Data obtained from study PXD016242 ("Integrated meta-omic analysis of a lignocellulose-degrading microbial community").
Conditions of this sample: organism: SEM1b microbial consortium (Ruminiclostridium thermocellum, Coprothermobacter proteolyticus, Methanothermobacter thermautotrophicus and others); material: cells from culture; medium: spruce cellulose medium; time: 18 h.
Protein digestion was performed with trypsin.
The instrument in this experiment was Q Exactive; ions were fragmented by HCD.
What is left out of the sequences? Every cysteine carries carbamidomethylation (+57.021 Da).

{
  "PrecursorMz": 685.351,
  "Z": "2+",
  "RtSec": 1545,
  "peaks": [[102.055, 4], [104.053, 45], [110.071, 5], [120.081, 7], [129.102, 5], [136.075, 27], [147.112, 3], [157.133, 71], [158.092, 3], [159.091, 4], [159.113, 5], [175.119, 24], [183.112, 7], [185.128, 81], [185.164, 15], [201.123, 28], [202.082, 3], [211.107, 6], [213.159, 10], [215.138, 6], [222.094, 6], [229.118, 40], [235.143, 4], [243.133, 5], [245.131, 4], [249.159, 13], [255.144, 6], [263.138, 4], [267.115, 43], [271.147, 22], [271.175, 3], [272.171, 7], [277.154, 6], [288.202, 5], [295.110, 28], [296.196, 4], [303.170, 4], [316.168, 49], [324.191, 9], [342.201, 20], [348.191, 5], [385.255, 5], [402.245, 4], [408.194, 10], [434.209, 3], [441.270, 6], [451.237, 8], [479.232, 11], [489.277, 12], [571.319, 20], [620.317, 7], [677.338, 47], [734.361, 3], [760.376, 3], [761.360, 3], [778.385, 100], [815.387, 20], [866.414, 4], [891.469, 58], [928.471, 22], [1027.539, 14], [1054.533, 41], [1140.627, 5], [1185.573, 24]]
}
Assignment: AIMYITGMSNIR, probability 0.99
Mods: none; Molecular formula: C59H100N16O17S2; Backbone bonds with an ion: 10 of 11; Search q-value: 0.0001; From protein: Asparagine--tRNA ligase (asnS, A3DBI2); Position in protein: 439-450; Observed mass: 1368.687 Da
Annotation: 104.053 -> imm(M) | 136.075 -> imm(Y) | 157.133 -> a2 | 158.092 -> y1-17 | 175.119 -> y1 | 185.128 -> b2 | 202.082 -> internal-SN | 215.138 -> internal-IT | 245.131 -> internal-IM | 249.159 -> internal-YI-28 | 267.115 -> internal-MY-28 | 271.175 -> y2-17 | 277.154 -> internal-YI | 288.202 -> y2 | 295.110 -> internal-MY | 316.168 -> b3 | 402.245 -> y3 | 408.194 -> internal-IMY | 451.237 -> a4 | 479.232 -> b4 | 489.277 -> y4 | 620.317 -> y5 | 677.338 -> y6 | 760.376 -> y7-18 | 761.360 -> y7-17 | 778.385 -> y7 | 891.469 -> y8 | 1054.533 -> y9 | 1185.573 -> y10